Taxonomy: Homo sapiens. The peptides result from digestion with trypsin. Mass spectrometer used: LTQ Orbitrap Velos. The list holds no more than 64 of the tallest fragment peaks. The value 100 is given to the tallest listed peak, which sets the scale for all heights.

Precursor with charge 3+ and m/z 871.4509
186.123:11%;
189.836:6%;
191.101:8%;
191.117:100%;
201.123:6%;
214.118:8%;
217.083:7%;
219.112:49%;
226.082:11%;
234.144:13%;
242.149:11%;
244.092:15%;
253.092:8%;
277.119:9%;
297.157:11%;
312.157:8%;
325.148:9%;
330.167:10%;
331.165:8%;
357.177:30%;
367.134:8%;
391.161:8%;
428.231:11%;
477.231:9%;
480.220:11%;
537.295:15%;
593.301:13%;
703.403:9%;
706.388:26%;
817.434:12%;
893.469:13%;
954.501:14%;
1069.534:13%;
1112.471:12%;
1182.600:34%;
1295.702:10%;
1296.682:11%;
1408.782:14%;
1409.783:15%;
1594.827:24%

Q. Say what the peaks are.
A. 234.14 y2, 477.23 y4, 703.40 y6, 817.43 y7, 954.50 y8, 1069.53 y9, 1182.60 y10, 1295.70 y11, 1408.78 y12, 1594.83 y13, 219.11 b2, 331.17 y3-NH3, 191.12 a2, 186.12 int(NV-CO), 201.12 int(VT), 214.12 int(NV), 217.08 int(TD), 226.08 int(EN-H2O), 242.15 int(LQ), 244.09 int(EN), 253.09 int(DH), 277.12 int(FE), 312.16 int(TDL-H2O), 330.17 int(TDL), 357.18 int(DLQ), 367.13 int(DHN), 391.16 int(FEN), 428.23 int(LQW), 480.22 int(LDHN), 1409.78 y12 isotope

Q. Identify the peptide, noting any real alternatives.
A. AFENVTDLQWLILDHNLLENSK
Conf.: high, 99%
Close rivals: none

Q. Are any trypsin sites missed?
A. There are none.

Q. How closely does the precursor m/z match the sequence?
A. The error is +1.0 ppm, given a calculated m/z of 871.4500.

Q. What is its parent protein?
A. Lumican (LUM, P51884), residues 85 to 106.

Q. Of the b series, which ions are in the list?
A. b2.